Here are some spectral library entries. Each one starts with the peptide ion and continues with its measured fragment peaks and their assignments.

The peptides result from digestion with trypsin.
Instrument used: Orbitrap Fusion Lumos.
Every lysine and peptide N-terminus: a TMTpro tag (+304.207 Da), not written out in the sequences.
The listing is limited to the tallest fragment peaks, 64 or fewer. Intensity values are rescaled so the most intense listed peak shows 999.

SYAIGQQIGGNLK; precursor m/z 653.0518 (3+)
214.155,31 226.117,29 226.821,164 229.093,30(internal-GGN) 230.169,87
240.097,47 257.124,39(internal-QQ) 276.166,41 297.119,128 299.170,65(internal-IGQ)
305.214,110(tag ion) 314.145,91(internal-GQQ) 322.668,81 323.224,70 342.177,34(internal-IGGN)
358.188,88 370.219,70 388.288,71 392.247,63(b1) 398.730,85
404.282,112 418.298,47 443.770,48 451.320,638(y1) 456.248,54
475.318,66 526.788,102 531.382,55 538.351,58 555.309,179(b2)
564.404,158(y2) 588.402,62 595.319,35 598.349,58(a3) 625.345,53
626.347,999(b3) 632.428,142 659.439,34 678.447,72(y3) 710.399,60
711.442,72 735.469,132(y4) 739.430,598(b4) 775.462,95(y5-NH3) 792.489,494(y5)
796.451,258(b5) 813.480,45 830.506,30 896.515,47(a6) 901.549,109
904.545,63 905.573,137(y6) 924.510,246(b6) 941.537,30 1017.618,44
1052.568,119(b7) 1075.657,42 1130.681,32 1143.684,193 1145.681,193
1146.691,321 1147.696,366 1149.696,248 1174.683,34
Confidence in the match: 99%

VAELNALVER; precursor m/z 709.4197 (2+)
175.086,231 175.118,137(y1) 226.817,97 229.117,19 230.169,18
232.176,25 233.178,34 269.123,15 274.154,39 287.134,25(y2-NH3)
299.170,18(internal-LNA) 302.148,25 304.160,27(y2) 305.213,68(tag ion) 313.113,14
359.226,38 376.287,69(a1) 385.098,21 386.203,16(y3-NH3) 390.302,30
403.229,19(y3) 404.282,134(b1) 416.248,47 418.297,107 451.318,214
451.766,82 456.134,19 475.319,46(b2) 480.276,15 516.311,24(y4)
531.381,104 550.386,156 587.349,31(y5) 602.418,130 604.360,121(b3)
661.417,20 673.455,88 679.428,127 684.361,21(y6-NH3) 700.903,21(prec-NH3++)
701.394,39(y6) 717.443,70(b4) 778.496,85 788.480,74 814.476,134(y7)
831.486,69(b5) 902.524,165(b6) 943.521,39(y8) 959.546,17 1014.553,211(y9)
1015.608,52(b7) 1074.568,84 1113.623,40 1114.662,24 1128.592,24
1145.607,122 1185.659,75 1239.668,121 1256.693,861 1257.692,999
1261.708,82 1262.712,104 1285.691,57 1286.688,65
Confidence in the match: 99%

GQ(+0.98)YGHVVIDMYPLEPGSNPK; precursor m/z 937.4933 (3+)
203.820,51 226.811,332 226.827,999 294.693,199 305.214,115(tag ion)
330.703,90 340.186,65(internal-PLE) 344.225,59 384.071,68 388.291,59
394.156,52 401.249,71 410.715,127 424.714,510(b5++) 433.272,160
451.319,570(y1) 452.263,131(y6++) 474.248,365(b6++) 476.710,59 494.662,60
523.283,77 523.781,260(b7++) 547.316,187 548.370,343(y2) 578.016,51
580.324,67(b8++) 588.378,662 618.924,49 637.836,426(b9++) 660.399,218
673.836,75 687.448,76 703.356,73(b10++) 711.361,100(b4) 731.437,289(y4-H2O)
734.436,62 745.140,67 745.250,85 749.447,103(y4) 801.485,67
814.471,131 815.463,70 832.488,304 834.497,52 848.421,97(b5)
903.522,397(y6) 919.725,62 947.491,93(b6) 961.546,103 962.533,62
979.555,172 1046.558,134(b7) 1107.802,58 1155.952,79 1160.589,62(y18++)
1234.566,76 1281.605,63 1284.009,58 1317.105,60 1325.594,171
1363.628,62 1463.666,71 1468.695,58 2344.518,91
Confidence in the match: 95%

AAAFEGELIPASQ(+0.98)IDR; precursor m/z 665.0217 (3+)
226.812,108 226.828,240 230.169,49 256.128,31(internal-PAS) 277.117,59(internal-FE)
298.103,43 305.214,53(tag ion) 333.200,70 376.251,84(b1) 385.170,77(internal-PASQ(+0.98))
394.200,108(y7++) 397.721,111 403.229,46(y3) 411.263,39 418.298,46
426.233,126 447.288,112(b2) 451.318,108 470.257,29 518.325,525(b3)
531.307,70 531.809,215 532.310,272 532.812,282 538.352,167
613.843,132 614.342,174 619.305,125(y5) 671.387,119 690.341,141(y6)
697.892,121 727.429,49 747.922,29 769.380,49(y7-H2O) 770.368,51(y7-NH3)
783.442,28 787.393,999(y7) 794.436,227(b5) 833.474,29 835.148,45
851.456,186(b6) 900.476,125(y8) 916.535,142 918.533,79 952.501,58(a7)
980.500,435(b7) 1013.559,44(y9) 1061.605,36 1062.606,56 1063.611,103
1065.622,62 1093.588,74(b8) 1169.676,56 1171.684,42 1174.693,73
1175.698,106 1183.628,29 1227.680,30 1228.681,31 1312.754,40
1340.762,29 1341.762,32 1670.922,28 1674.920,37
Confidence in the match: 98%

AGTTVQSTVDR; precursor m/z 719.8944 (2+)
175.119,450(y1) 208.592,50 217.499,57 226.814,380 226.830,383
230.170,106 235.890,51 305.213,72(tag ion) 326.536,59 341.758,57
348.257,118(a1) 358.718,60 376.251,196(b1) 418.241,191 433.273,101(b2)
446.965,54 454.018,54 534.321,68(b3) 547.363,52 555.514,51
567.274,56 577.294,73(y5) 591.339,65 617.354,70(b4-H2O) 635.368,164(b4)
688.379,728 696.919,70 697.875,63 698.436,50 710.888,140(prec-H2O++)
734.438,215(b5) 745.444,69 862.496,120(b6) 927.066,60 1006.515,82(y9)
1063.536,199(y10) 1134.572,63 1155.672,63 1264.657,155 1266.643,182
1277.648,842 1279.645,416 1280.653,484 1283.665,917 1284.662,999
1312.659,70
Confidence in the match: 99%